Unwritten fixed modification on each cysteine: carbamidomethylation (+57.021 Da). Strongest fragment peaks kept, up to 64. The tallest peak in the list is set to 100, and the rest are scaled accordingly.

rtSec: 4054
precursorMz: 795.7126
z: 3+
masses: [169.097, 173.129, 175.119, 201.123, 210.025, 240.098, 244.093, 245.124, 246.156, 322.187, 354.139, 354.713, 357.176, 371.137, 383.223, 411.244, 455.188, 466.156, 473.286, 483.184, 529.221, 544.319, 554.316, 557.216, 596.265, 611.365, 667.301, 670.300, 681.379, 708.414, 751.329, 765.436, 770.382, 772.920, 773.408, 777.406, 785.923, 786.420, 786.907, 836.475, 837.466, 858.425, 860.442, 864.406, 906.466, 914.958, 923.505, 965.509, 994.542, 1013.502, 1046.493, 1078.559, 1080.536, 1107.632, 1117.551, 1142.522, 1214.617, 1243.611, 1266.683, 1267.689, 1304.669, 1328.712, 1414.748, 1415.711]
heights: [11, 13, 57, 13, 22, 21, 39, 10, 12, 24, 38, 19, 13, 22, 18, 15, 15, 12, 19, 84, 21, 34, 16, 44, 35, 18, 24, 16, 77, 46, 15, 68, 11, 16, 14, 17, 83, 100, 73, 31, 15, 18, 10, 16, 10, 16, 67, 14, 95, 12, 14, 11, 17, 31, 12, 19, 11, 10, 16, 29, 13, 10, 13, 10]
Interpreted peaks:
ion	m/z
y1 +R	175.119
y3 +VH	411.244
y5 +SI	611.365
y6 +P	708.414
y6(2+)	354.713
y7 +G	765.436
y7(2+)	383.223
y8 +A	836.475
y9 +E	965.509
y10 +D	1080.536
y11 +Y	1243.611
y15(2+)	858.425
y16(2+) +I	914.958
b2 +[Gln->pyro-Glu]-QQ	240.098
b3 +M	371.137
b4 +W	557.216
b5 +I	670.300
b8 +SKQ	1013.502
b9 +E	1142.522
y16-NH3(2+)	906.466
a4	529.221
Shortlist:
1) [Gln->pyro-Glu]-QQMWISKQEYDEAGPSIVHR (confidence 0.99)
Mods: cyclisation to pyroglutamate on the N-terminus; Chemical formula: C105H157N29O33S; Precursor error: -2.5 ppm; Matched intensity: 30%; Neutral mass: 2384.116 Da; Order not shown by the fragments: Q1-Q2, S6-Q8, S16-I17, V18-H19

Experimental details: In terms of species, the sample is from Homo sapiens. Sample conditions: material: lung tissue; clinical group: adjacent non-malignant lung tissue; method: nanoLC-MS/MS, Q Exactive Plus, data-dependent, label-free. Fragmentation = HCD.